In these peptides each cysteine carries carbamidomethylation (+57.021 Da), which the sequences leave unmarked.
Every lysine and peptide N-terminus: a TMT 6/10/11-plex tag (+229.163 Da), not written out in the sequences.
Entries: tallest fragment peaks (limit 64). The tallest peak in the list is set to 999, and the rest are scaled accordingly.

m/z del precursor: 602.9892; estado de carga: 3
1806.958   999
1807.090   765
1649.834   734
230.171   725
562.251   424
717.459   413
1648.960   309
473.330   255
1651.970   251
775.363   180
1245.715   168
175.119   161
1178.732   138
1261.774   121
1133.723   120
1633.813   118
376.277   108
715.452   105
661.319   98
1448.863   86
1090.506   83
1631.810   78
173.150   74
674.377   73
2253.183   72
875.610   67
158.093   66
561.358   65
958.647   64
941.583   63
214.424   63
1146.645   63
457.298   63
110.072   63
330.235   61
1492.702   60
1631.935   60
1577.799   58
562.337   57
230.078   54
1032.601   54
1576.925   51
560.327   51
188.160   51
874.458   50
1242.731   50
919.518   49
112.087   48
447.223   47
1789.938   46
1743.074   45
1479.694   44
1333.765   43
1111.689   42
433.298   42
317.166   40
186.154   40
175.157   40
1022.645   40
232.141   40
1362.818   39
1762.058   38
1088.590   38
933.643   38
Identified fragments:
112.087 → immonium R-NH3
158.093 → y(1)-NH3
175.119 → y(1)
230.171 → cleaved tag
232.141 → y(2)
447.223 → b(2)
560.327 → internal SDK
562.251 → b(3)
661.319 → b(4)
717.459 → y(4)
775.363 → b(5)
919.518 → y(6)
1032.601 → y(7)
1090.506 → b(8)
1146.645 → y(8)
1245.715 → y(9)
1806.958 → prec
Plausible peptides:
#1 GCDVNLSDKQGR | near certain
PTMs: only the fixed ones; Monoisotopic mass: 1805.9460 Da; Error: -0.1 ppm; Intensity explained: 42%; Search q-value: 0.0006; From protein: Protein TANC1 (TANC1, Q9C0D5); Residues: 1135-1146; Order not shown by the fragments: G1-C2, S7-D8, K9-Q10

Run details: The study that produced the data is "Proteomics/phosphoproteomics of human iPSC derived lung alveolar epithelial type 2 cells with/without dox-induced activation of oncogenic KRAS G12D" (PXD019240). Species: Homo sapiens. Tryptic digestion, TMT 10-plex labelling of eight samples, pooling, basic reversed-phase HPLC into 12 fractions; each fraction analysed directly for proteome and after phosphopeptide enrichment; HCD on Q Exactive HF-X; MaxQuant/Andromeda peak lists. Sample details: strain: iPSC line with NKX2-1 GFP and SFTPC tdTomato reporters; material: iPSC-derived alveolar epithelial type 2 cells; genotype: doxycycline-inducible KRAS G12D in AAVS1; extract: whole proteome; tmt mix: doxycycline vs vehicle. Cleaved with trypsin. Instrument: Q Exactive HF-X. Fragment m/z values are singly charged equivalents where a charge could be assigned, and as recorded otherwise.